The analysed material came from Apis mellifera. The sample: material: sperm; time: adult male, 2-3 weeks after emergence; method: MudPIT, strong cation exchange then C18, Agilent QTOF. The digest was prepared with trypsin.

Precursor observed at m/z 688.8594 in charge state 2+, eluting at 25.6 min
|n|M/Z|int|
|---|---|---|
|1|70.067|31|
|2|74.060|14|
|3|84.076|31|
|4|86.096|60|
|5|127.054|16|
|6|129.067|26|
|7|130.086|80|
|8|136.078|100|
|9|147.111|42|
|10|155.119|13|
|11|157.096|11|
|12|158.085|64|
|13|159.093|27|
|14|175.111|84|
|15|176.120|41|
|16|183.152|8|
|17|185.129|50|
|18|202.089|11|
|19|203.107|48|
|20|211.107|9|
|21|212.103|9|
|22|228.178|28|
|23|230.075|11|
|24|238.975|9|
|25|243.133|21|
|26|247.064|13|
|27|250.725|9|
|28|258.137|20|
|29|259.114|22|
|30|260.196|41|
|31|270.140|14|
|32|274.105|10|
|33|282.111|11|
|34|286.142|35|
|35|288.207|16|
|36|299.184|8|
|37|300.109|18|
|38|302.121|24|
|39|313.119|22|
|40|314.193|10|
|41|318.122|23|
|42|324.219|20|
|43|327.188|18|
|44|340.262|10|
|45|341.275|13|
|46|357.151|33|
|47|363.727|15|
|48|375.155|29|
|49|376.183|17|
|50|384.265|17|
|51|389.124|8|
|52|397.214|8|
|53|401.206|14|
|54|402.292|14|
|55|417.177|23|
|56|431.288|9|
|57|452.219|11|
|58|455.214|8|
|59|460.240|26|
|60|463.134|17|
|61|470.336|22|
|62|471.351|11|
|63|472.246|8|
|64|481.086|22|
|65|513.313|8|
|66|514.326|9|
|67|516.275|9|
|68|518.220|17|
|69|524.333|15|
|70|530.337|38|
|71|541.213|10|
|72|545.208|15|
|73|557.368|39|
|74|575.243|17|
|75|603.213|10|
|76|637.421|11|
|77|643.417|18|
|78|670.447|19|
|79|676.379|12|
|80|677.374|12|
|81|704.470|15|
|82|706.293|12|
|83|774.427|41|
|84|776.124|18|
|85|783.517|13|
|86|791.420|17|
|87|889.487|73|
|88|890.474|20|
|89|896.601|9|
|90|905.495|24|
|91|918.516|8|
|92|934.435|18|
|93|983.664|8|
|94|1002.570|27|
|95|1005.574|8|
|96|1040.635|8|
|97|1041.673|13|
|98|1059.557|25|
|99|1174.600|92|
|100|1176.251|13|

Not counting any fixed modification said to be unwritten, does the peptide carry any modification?
Modifications to report: none.

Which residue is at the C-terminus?
Arginine [R].

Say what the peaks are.
- a1, 74.06
- imm(L/I), 86.10
- a2, 175.11
- b2, 203.11
- int. TDG, 274.11
- int. DGI, 286.14
- y2, 288.21
- b3-H2O, 300.11
- b3, 318.12
- b4-H2O, 357.15
- b4, 375.16
- y3-NH3, 384.27
- int. GIDM, 417.18
- y4-NH3, 513.31
- y4, 530.34
- y5, 643.42
- y6, 774.43
- y7, 889.49
- y8, 1002.57
- y9, 1059.56
- y10, 1174.60

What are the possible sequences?
TTDGIDMIELLR
Probability correct: 0.99

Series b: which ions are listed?
b2, b3 and b4.

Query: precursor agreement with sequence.
The theoretical m/z is 688.8581, which gives an error of +1.8 ppm.

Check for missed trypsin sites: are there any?
No.

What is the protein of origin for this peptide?
Fructose-bisphosphate aldolase (LOC725455, A0A7M7MTN4), residues 105 to 116.